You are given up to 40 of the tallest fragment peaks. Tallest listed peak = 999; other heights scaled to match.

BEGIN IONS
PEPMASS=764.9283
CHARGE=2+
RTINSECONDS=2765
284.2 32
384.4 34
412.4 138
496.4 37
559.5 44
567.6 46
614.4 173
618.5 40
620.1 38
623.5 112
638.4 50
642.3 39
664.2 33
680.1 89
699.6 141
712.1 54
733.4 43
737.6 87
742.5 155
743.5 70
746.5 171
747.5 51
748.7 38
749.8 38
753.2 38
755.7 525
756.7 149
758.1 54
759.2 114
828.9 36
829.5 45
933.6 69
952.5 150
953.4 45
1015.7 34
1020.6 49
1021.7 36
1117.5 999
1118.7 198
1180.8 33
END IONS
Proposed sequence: LGIQPSPVVAAFSSR (confidence 0.99)
Modified residues: none
Share of listed intensity explained: 68%
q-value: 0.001
Stretches of unproven order: L1-G2, P7-V8, S13-R15
Annotation:
284.2: b3
384.4: a4
412.4: b4
496.4: y4
559.5: y11++
567.6: y5
614.4: y12-H2O++
623.5: y12++
638.4: y6
680.1: y13++
699.6: y14-H2O++
737.6: y7
755.7: parent-H2O++
933.6: y9
1015.7: b11-H2O
1020.6: y10
1021.7: y10 isotope
1117.5: y11
1118.7: y11 isotope
1180.8: b12

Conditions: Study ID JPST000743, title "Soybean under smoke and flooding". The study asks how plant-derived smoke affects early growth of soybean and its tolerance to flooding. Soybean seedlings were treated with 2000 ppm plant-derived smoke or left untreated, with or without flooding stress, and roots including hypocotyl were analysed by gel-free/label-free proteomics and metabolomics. The sample: organism: Glycine max. enzyme=trypsin. MS/MS acquired on LTQ Orbitrap. The fragment scans are low resolution (about ±0.5 m/z).